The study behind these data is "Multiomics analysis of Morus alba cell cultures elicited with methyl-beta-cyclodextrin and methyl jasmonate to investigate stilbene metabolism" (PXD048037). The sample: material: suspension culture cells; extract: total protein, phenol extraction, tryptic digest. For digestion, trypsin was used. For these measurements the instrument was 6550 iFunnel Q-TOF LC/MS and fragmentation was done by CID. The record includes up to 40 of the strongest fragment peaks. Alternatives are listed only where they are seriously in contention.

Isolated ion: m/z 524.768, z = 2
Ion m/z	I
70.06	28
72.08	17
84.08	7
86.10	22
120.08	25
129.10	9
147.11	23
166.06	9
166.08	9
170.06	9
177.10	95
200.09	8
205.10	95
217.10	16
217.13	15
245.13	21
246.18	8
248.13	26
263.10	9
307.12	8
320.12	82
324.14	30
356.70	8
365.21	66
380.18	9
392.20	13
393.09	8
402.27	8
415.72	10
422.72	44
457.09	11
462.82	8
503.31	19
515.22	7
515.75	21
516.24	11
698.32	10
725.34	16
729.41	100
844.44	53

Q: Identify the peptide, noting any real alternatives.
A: GFDPETGVVK
Confidence: confident

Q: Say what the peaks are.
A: {"imm P": 70.06, "imm V": 72.08, "imm K-NH3": 84.08, "imm F": 120.08, "y1-H2O": 129.10, "y1": 147.11, "a2": 177.10, "b2": 205.10, "y2": 246.18, "internal FD": 263.10, "b3": 320.12, "y7++": 365.21, "y4": 402.27, "y8++": 422.72, "y5": 503.31, "y7": 729.41, "y8": 844.44}

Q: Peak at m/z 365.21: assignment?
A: m/z 365.21 is assigned as y7++, that is, the last 7 residues (PETGVVK), charge 2+.